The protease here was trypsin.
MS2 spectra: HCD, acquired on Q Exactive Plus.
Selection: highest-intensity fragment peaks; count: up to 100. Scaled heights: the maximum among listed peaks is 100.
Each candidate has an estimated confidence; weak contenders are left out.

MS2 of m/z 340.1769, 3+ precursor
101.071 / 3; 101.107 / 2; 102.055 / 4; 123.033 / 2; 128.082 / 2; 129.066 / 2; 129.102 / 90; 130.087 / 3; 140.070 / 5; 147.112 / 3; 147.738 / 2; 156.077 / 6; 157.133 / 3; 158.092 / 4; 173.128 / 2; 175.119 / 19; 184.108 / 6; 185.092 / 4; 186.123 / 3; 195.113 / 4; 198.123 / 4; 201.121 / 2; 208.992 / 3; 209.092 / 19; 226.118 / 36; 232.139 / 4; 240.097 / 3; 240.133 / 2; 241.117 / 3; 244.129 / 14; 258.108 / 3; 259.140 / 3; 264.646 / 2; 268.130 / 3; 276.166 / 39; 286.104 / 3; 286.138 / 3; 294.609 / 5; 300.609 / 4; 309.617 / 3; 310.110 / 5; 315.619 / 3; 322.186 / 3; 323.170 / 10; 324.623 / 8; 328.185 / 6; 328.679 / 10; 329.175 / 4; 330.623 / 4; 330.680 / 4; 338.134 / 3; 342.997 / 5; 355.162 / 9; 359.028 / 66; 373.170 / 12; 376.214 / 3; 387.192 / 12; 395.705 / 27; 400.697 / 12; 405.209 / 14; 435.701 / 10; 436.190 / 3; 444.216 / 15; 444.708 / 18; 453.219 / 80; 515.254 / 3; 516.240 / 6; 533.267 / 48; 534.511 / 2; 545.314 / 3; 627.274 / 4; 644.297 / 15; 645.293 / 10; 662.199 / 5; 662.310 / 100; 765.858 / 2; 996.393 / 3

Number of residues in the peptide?
Residue count: 8.

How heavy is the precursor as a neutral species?
It is 1017.509 Da, since (m/z − 1.00728) × 3 gives that value.

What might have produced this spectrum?
IDKEQETR - confident, 99%

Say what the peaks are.
175.119: y1
276.166: y2
405.209: y3
533.267: y4
662.310: y5
395.705: y6++
453.219: y7++
158.092: y1-NH3
259.140: y2-NH3
515.254: y4-H2O
516.240: y4-NH3
644.297: y5-H2O
444.216: y7-H2O++
444.708: y7-NH3++
201.121: a2
240.097: int. EQ-H2O
244.129: int. DK
258.108: int. EQ
355.162: int. DKE-H2O
373.170: int. DKE
101.071: Q immonium
101.107: K immonium
102.055: E immonium

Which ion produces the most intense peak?
The signal at m/z 662.310 is annotated y5: the last 5 residues (EQETR), charge 1+.

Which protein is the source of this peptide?
Uncharacterized protein (AXG93_59s1240, A0A176W2L7), residues 599 to 606; it is shared, with other genes numbering 1.

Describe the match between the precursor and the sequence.
The expected m/z is 340.1770, making the error -0.2 ppm.